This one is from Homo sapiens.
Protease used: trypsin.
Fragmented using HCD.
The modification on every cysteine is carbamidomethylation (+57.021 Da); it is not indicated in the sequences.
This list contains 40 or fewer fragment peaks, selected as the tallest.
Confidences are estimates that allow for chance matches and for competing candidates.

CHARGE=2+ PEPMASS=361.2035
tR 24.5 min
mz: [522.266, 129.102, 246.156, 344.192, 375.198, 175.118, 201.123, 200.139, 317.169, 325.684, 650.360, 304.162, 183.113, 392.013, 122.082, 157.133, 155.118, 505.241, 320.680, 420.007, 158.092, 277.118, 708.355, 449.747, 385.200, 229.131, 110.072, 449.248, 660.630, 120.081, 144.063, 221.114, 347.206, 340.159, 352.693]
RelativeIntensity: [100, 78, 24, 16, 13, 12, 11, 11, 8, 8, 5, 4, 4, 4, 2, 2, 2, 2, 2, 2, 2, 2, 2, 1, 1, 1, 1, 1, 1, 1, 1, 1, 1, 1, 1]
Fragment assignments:
120.081	Imm-F
158.092	y1-NH3
175.118	y1
183.113	b2-NH3
200.139	b2
229.131	y2-NH3
246.156	y2
277.118	internal FE
317.169	y5-NH3^2
325.684	y5^2
347.206	b3
352.693	p-NH3^2
375.198	y3
505.241	y4-NH3
522.266	y4
650.360	y5
First choice: AKFEAR
Est. probability: 99%
PTMs: none | Elemental formula: C32H52N10O9 | Precursor mass error: +0.8 ppm | Matched intensity: 59% | Bonds covered: 5 of 5 | Protein's organism: Homo sapiens | Precursor neutral mass: 720.392 Da | Order taken from the database: none